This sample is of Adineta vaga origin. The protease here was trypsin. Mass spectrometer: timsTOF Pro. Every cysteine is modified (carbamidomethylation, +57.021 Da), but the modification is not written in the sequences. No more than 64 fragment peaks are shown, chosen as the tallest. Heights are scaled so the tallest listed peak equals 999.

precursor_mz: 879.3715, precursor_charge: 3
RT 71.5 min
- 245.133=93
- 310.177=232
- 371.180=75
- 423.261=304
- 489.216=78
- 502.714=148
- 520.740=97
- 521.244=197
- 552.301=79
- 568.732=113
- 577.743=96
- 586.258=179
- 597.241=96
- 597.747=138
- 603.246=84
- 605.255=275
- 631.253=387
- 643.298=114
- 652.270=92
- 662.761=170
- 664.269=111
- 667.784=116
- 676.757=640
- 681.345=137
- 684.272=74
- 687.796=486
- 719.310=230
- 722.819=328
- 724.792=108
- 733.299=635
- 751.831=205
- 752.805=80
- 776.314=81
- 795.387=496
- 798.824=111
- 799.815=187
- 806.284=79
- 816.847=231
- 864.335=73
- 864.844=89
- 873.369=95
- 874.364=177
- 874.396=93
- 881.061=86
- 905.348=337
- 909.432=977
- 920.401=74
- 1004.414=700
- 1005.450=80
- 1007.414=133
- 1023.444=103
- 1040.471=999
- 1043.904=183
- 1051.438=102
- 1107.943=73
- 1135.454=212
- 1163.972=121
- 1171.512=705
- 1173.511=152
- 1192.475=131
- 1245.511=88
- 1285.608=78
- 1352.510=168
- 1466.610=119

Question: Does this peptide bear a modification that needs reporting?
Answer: Yes, it is modified: deamidation on N3.

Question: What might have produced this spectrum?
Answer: YMN(deam)GHSDVVMGCLMMNNEELYK - 85% / another sequence or form - 15%

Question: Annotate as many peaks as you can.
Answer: {"internal LM": 245.133, "y(2)": 310.177, "y(3)": 423.261, "b(9)(2+)": 502.714, "y(8)(2+)": 520.740, "y(4)": 552.301, "y(9)-NH3(2+)": 577.743, "y(9)(2+)": 586.258, "b(12)(2+)": 676.757, "y(5)": 681.345, "y(11)(2+)": 722.819, "b(13)-NH3(2+)": 724.792, "b(13)(2+)": 733.299, "y(6)": 795.387, "b(14)(2+)": 798.824, "b(7)": 806.284, "y(13)(2+)": 816.847, "b(15)(2+)": 864.335, "b(15)(2+) M+1": 864.844, "parent-H2O(3+)": 873.369, "b(8)": 905.348, "y(7)": 909.432, "b(9)": 1004.414, "y(8)-NH3": 1023.444, "y(8)": 1040.471, "b(10)": 1135.454, "b(20)(2+)": 1163.972, "y(9)": 1171.512, "b(11)": 1192.475, "b(21)(2+)": 1245.511, "b(12)": 1352.510}